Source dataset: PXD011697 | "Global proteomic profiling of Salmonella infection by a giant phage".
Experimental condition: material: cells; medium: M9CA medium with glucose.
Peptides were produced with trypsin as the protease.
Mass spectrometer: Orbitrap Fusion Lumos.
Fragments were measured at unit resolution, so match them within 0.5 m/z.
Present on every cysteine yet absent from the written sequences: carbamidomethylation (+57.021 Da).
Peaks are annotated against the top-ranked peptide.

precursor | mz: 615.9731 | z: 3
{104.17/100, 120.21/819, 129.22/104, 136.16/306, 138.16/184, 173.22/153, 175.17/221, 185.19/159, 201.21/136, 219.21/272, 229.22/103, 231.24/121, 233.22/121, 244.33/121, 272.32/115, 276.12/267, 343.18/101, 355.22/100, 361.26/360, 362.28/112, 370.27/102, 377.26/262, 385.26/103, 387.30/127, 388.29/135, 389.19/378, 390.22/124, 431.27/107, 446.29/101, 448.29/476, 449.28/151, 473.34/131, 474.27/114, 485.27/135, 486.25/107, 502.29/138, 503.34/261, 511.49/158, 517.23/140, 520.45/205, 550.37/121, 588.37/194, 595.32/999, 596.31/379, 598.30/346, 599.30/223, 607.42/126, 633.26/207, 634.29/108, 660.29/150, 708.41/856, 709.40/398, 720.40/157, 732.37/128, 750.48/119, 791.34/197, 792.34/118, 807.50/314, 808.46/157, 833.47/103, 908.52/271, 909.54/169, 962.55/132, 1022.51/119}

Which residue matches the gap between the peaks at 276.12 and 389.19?
The match is leucine or isoleucine (L/I): gap 113.07, residue mass 113.08.

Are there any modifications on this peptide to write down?
The answer is yes: oxidation on M2.

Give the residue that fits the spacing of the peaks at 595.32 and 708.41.
The gap comes to 113.09. The residue that fits is leucine or isoleucine (L/I), residue mass 113.08.

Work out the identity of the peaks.
104.17 -> immonium M; 120.21 -> immonium F; 175.17 -> y1; 219.21 -> b2; 276.12 -> b3; 361.26 -> a4; 377.26 -> y3; 387.30 -> b8-H2O++; 389.19 -> b4; 390.22 -> b4 isotope; 431.27 -> y4-NH3; 448.29 -> y4; 449.28 -> y4 isotope; 520.45 -> b10++; 595.32 -> y5; 596.31 -> y5 isotope; 660.29 -> b7; 708.41 -> y6; 709.40 -> y6 isotope; 791.34 -> b8; 792.34 -> b8 isotope; 807.50 -> y7; 808.46 -> y7 isotope; 908.52 -> y8; 909.54 -> y8 isotope

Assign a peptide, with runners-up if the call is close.
AM(+15.99)GIPSSMFTVIFAMAR - very strong, 99%

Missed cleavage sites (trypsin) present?
The peptide contains none.

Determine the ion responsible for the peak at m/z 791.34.
That peak, m/z 791.34, is b8: the first 8 residues (AMGIPSSM), charge 1+.